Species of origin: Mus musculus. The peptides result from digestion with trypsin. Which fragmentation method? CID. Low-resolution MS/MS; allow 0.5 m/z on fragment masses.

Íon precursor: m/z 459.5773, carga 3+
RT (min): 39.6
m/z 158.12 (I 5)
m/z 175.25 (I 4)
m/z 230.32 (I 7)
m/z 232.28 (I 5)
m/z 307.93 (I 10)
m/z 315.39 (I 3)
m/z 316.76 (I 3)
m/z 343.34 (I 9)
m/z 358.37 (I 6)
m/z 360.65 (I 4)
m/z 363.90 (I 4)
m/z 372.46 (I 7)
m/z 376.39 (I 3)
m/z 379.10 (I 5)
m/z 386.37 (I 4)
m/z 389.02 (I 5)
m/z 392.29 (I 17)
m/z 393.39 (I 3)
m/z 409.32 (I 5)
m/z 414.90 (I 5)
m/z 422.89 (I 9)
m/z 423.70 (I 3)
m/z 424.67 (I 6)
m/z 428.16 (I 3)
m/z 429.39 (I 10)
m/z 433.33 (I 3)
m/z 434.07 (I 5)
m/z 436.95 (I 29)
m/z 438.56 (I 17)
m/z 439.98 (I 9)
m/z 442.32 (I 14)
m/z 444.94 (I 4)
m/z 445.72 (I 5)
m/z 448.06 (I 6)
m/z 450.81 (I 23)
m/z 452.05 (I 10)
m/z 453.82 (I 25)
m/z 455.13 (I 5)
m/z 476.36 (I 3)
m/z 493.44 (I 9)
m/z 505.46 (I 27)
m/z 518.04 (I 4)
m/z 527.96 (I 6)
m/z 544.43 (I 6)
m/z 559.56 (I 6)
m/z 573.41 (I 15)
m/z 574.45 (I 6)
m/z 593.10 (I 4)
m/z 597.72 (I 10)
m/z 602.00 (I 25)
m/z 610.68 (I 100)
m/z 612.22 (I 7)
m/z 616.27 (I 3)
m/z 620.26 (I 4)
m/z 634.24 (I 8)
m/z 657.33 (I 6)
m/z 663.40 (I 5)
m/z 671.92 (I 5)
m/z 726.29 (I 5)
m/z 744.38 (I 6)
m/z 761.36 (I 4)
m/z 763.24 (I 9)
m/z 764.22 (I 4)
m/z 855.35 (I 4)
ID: [+229.1629]-IDREELC[+57.0215]GR (0.99)
Molecular formula: C53[13C]4H98N17[15N]O19S; Monoisotopic mass: 1375.7081 Da; Error: +1.4 ppm; Share of listed intensity explained: 34%; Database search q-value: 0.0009; Measured neutral mass: 1375.710 Da
Peak annotations: 436.95: b_5++; 505.46: y_4; 602.00: b_8++; 453.82: p-H2O+++; 392.29: y_3; 573.41: b_7++; 307.93: b_3++; 763.24: y_6; 343.34: b_1; 493.44: b_6++; 634.24: y_5; 232.28: y_2; 175.25: y_1; 764.22: y_6 isotope; 315.39: a_1; 393.39: y_3 isotope